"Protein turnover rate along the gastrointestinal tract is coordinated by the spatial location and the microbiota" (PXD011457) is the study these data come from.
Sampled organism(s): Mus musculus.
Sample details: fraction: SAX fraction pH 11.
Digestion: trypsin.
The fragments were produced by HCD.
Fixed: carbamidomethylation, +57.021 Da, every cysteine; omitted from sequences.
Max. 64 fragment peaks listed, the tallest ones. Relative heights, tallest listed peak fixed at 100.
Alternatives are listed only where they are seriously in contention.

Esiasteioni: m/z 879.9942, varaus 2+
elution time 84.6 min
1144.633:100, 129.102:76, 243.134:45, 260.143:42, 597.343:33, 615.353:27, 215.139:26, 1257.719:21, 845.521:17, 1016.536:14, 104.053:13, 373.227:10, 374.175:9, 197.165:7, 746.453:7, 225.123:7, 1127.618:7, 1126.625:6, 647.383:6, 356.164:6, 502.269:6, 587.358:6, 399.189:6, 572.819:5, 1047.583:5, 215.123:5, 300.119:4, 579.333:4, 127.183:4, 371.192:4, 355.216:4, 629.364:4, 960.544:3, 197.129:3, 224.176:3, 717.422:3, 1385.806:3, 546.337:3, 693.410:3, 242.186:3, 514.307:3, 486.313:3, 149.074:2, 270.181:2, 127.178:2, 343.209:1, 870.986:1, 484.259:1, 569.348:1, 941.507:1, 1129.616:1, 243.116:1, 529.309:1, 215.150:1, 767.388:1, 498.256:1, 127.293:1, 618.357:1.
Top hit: ELMKLPSDVVTSVRGK - 99%
Modifications: none
Calculated monoisotopic mass: 1757.9710 Da
Bond coverage: 10 of 15
Protein match: Ornithine aminotransferase, mitochondrial (Oat, P29758)
Species: Mus musculus
Peak labels: 546.337 y5, 647.383 y6, 746.453 y7, 845.521 y8, 960.544 y9, 1047.583 y10, 1144.633 y11, 572.819 y11²⁺, 1257.719 y12, 629.364 y12²⁺, 1385.806 y13, 693.410 y13²⁺, 243.134 b2, 374.175 b3, 502.269 b4, 615.353 b5, 129.102 y1-H2O, 343.209 y3-NH3, 529.309 y5-NH3, 1126.625 y11-H2O, 225.123 b2-H2O, 356.164 b3-H2O, 484.259 b4-H2O, 597.343 b5-H2O, 215.139 a2, 587.358 a5, 870.986 p-H2O²⁺, 242.186 KL internal, 260.143 MK internal, 300.119 PSD internal, 373.227 LMK internal, 399.189 PSDV internal, 486.313 LMKL internal, 498.256 PSDVV internal, 104.053 immonium M